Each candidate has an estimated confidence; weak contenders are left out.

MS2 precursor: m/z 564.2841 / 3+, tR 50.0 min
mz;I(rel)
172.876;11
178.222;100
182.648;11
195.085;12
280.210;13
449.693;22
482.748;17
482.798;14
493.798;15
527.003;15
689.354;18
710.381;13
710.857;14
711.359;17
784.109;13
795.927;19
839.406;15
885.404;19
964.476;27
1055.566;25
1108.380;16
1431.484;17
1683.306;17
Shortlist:
- AGAADDLIAGFEDAARK | 60%
- anything else | 40%
Precursor neutral mass: 1689.830 Da
Annotation: y6 689.354; y9 +AGF 964.476; y9++ 482.748; y13++ 710.857; y13++ isotope 711.359

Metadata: The sample is from Mycolicibacterium smegmatis. The sample: material: cells; genotype: wild type (untagged); time: stationary phase (24 h); medium: Middlebrook 7H9 with 0.2% glycerol and 0.05% Tween 80; extract: anti-FLAG immunoprecipitation eluate. Cleaved with trypsin. Peptides were fragmented with HCD and the spectra were recorded on Orbitrap Fusion Lumos.